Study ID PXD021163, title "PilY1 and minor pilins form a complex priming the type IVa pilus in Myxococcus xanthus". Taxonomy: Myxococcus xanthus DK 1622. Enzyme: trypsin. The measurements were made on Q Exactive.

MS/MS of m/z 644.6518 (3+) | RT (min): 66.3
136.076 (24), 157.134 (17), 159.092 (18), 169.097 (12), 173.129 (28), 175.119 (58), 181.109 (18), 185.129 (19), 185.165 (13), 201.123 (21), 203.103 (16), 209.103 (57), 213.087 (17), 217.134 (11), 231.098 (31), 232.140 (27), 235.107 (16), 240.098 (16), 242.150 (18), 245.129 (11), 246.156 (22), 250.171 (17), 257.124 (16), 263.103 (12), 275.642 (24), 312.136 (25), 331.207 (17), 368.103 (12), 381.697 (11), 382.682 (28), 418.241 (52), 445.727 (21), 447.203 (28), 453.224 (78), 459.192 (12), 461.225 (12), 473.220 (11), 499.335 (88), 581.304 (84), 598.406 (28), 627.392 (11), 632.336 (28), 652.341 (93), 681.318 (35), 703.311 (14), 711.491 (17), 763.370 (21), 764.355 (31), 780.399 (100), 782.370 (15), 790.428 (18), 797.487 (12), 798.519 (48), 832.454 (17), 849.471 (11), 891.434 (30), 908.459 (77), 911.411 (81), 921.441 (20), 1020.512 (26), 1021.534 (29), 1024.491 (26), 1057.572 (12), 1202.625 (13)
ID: HAPFPMTEIQQAYSVGR (0.99)
Modified residues: none
Precursor mass error: -1.2 ppm
Cleavages seen: 14 of 16
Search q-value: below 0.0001
Protein: Non-ribosomal peptide synthase/polyketide synthase (MXAN_4299, Q1D4E9)
Protein positions: 74-90
Species: Myxococcus xanthus
Residues the ladder does not order: H1-A2, P3-F4
What each peak is:
- y7, 780.399
- y6, 652.341
- y5, 581.304
- b8, 911.411
- b4, 453.224
- y8, 908.459
- y1, 175.119
- b2, 209.103
- y4, 418.241
- b6, 681.318
- b7-H2O, 764.355
- internal-TE, 231.098
- y8-NH3, 891.434
- y9, 1021.534
- b8-H2O^2+, 447.203
- b7-H2O^2+, 382.682
- y2, 232.140
- b9, 1024.491
- b5^2+, 275.642
- imm. Y, 136.076
- y8-H2O^2+, 445.727
- y7-NH3, 763.370
- internal-IQ, 242.150
- a2, 181.109
- internal-TE-H2O, 213.087
- y3, 331.207
- internal-TE-CO, 203.103
- internal-AY, 235.107
- internal-QQ, 257.124
- b7, 782.370
- internal-PFPMTE, 703.311
- internal-PMTE, 459.192
- internal-AP, 169.097
- y7-H2O^2+, 381.697
- internal-PF-CO, 217.134
- internal-PF, 245.129
- internal-PFPM, 473.220
Probably mixed in: LAEAGHQVDVLSLVPVKR, charge 3, m/z 644.37; its peaks: b2 185.129, y4 499.335, y5 598.406, y6 711.491, y7 798.519, b9 921.441, b10 1020.512